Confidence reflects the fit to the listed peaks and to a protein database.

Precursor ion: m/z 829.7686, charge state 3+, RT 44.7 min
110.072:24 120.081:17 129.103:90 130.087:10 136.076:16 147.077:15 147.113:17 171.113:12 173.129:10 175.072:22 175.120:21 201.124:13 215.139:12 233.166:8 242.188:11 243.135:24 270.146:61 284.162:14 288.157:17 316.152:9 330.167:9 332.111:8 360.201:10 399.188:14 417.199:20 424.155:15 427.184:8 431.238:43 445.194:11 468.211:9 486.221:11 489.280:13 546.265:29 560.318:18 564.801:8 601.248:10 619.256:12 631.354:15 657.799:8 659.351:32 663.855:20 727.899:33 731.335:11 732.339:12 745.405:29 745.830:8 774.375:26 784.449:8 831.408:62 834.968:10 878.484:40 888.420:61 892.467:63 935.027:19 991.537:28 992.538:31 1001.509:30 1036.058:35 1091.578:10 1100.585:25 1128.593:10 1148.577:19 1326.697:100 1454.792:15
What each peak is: 175.120 y1, 489.280 y5, 560.318 y6, 631.354 y7, 745.405 y8, 892.467 y9, 991.537 y10, 1128.593 y11, 564.801 y11++, 1326.697 y13, 663.855 y13++, 1454.792 y14, 727.899 y14++, 784.449 y15++, 834.968 y16++, 878.484 y17++, 935.027 y18++, 992.538 y19++, 1036.058 y20++, 1100.585 y21++, 175.072 b2, 288.157 b3, 417.199 b4, 619.256 b6, 732.339 b7, 1091.578 y21-H2O++, 270.146 b3-H2O, 399.188 b4-H2O, 486.221 b5-H2O, 601.248 b6-H2O, 1148.577 b23-NH3++, 147.077 a2, 173.129 int SL-CO, 201.124 int SL, 215.139 int TI, 242.188 int IK, 243.135 int LE, 316.152 int SDI, 330.167 int SLE, 332.111 int ESD, 445.194 int LESD, 110.072 immonium H, 120.081 immonium F
Sequence: SSLESDISTIKPTHVFNAAGVTGR, probability 70% or SSLESDLTTVKPTHVFNAAGVTGR, probability 30%
Measured neutral mass: 2486.284 Da

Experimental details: Cleavage enzyme: trypsin. Note that fragmentation was by HCD.